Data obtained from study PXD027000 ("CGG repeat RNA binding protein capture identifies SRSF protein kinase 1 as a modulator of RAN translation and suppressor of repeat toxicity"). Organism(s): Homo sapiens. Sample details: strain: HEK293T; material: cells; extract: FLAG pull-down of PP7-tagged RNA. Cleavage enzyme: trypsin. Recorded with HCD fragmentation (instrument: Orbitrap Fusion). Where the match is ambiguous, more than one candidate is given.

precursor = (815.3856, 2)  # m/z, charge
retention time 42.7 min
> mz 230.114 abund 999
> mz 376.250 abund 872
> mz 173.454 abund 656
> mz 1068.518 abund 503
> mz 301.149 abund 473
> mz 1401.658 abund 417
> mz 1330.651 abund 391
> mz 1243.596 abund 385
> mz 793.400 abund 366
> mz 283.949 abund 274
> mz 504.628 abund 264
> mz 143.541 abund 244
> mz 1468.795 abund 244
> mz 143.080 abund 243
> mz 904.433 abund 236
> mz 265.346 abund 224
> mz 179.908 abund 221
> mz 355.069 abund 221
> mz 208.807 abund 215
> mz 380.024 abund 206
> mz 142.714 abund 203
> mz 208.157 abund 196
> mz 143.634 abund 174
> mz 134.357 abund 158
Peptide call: TQASSSFQDSSQPAGK[+4.0251]
Estimated probability: 90%
Calculated mass: 1628.7580 Da
Precursor error: -0.8 ppm
Matched intensity: 43%
Source protein: 28S rRNA (cytosine(4447)-C(5))-methyltransferase (NOP2, P46087)
Protein's organism: Homo sapiens
Precursor neutral mass: 1628.757 Da
Residues the ladder does not order: T1-Q2, F7-Q8, D9-Q12, P13-A14, G15-K16
Annotation: 208.16 is y2, 376.25 is y4, 793.40 is y8, 1068.52 is y10, 230.11 is b2, 301.15 is b3, 904.43 is y9-NH3